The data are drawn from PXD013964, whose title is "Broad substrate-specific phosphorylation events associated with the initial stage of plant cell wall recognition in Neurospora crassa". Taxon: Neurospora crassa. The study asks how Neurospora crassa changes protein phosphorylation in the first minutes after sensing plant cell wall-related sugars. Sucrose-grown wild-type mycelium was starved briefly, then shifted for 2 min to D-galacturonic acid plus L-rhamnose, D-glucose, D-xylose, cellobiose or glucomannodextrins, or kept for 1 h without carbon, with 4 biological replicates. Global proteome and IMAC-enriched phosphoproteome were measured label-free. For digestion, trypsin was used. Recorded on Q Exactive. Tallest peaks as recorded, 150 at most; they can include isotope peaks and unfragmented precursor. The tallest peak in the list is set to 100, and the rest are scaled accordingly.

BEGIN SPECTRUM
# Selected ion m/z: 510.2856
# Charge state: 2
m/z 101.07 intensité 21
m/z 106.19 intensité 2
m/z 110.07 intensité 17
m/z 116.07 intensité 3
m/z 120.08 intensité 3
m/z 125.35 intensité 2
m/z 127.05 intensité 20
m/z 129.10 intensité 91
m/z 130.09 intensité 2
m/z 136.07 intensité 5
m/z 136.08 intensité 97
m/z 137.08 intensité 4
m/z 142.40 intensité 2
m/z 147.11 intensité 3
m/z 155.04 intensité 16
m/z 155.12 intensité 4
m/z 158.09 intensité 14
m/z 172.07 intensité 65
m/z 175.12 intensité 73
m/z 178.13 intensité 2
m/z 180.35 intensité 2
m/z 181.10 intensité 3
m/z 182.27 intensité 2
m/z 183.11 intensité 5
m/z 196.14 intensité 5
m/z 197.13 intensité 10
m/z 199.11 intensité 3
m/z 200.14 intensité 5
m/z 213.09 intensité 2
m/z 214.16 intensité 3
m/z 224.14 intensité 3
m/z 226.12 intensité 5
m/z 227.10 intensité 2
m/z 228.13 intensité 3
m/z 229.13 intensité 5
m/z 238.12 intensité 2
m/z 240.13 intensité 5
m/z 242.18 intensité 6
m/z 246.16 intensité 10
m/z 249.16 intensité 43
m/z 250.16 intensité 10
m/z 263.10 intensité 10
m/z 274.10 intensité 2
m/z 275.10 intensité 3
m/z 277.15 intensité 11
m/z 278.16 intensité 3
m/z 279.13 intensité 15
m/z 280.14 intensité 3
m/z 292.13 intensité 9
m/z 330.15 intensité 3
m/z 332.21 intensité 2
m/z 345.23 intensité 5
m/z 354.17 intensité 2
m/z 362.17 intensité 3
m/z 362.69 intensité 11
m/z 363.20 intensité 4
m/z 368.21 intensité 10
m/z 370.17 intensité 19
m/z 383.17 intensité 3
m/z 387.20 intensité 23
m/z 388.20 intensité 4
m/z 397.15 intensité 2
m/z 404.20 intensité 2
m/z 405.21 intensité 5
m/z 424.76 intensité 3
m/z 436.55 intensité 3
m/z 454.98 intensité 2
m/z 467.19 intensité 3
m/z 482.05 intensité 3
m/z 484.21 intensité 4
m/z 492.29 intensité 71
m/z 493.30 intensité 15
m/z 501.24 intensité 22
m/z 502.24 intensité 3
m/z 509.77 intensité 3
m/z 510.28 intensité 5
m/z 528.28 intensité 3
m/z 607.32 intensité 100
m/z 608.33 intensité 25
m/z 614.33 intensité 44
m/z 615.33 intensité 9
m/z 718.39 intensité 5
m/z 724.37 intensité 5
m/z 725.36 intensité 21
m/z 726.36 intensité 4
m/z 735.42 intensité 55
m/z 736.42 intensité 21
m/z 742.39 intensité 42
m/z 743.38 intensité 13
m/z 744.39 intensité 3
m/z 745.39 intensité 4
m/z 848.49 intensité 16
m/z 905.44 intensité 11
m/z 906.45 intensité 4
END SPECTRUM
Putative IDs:
  GNLKDFVAR (confident, 99%)
PTMs: none | Chemical formula: C45H74N14O13 | Calculated monoisotopic mass: 1018.5560 Da | Explained intensity: 43% | Backbone bonds with an ion: 7 of 8 | Source protein: Elongation factor 3 (NCU07922, Q7S9Z6) | Residues: 635-643 | Organism: Neurospora crassa
Explained peaks:
- y1, 175.12
- y2, 246.16
- y3, 345.23
- y4, 492.29
- y5, 607.32
- y6, 735.42
- y6++, 368.21
- y7, 848.49
- y7++, 424.76
- b2, 172.07
- b5, 528.28
- y1-NH3, 158.09
- y2-NH3, 229.13
- y6-NH3, 718.39
- b2-NH3, 155.04
- p++, 510.28
- int(NL-CO), 200.14
- int(NL), 228.13
- int(LK), 242.18
- int(DF), 263.10
- int(DFV), 362.17
- imm. F, 120.08
- y4 iso1, 493.30
- y5 iso1, 608.33
- y6 iso1, 736.42